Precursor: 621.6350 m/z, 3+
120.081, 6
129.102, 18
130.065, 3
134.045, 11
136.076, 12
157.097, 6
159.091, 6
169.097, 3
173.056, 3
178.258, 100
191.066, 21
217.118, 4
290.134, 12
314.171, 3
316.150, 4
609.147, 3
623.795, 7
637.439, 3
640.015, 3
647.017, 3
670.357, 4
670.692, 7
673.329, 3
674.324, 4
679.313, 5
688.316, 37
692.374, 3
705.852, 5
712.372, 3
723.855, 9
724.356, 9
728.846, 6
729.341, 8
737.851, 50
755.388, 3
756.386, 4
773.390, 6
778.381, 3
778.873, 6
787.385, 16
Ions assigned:
- y1 +D, 134.045
- y2 +G, 191.066
- y3 +V, 290.134
- b11++, 623.795
- b12++ +E, 688.316
- b13++ +V, 737.851
- b14++ +V, 787.385
- y2-H2O, 173.056
- b12-H2O++, 679.313
- b13-H2O++, 728.846
- b13-NH3++, 729.341
- b14-H2O++, 778.381
- b14-NH3++, 778.873
- internal-VG-CO, 129.102
- internal-VG, 157.097
Rank 1: RNGEKM[Oxidation]SINAEEVVVGD, high, 90%
Calculated mass: 1861.8840 Da
Mass error: -0.4 ppm
Explained intensity: 49%
Backbone bonds with an ion: 6 of 16
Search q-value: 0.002
Protein match: Sodium/potassium-transporting ATPase subunit alpha-1 (ATP1A1, P05023)
Observed mass: 1861.883 Da

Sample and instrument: The sample derives from Homo sapiens. Sample details: material: brain tumor tissue; clinical group: medulloblastoma; extract: HLA class II immunoprecipitation (Tü39 and L243). Enzyme: none (no digestion step). Mass spectrometer Orbitrap Fusion Lumos, fragmentation HCD.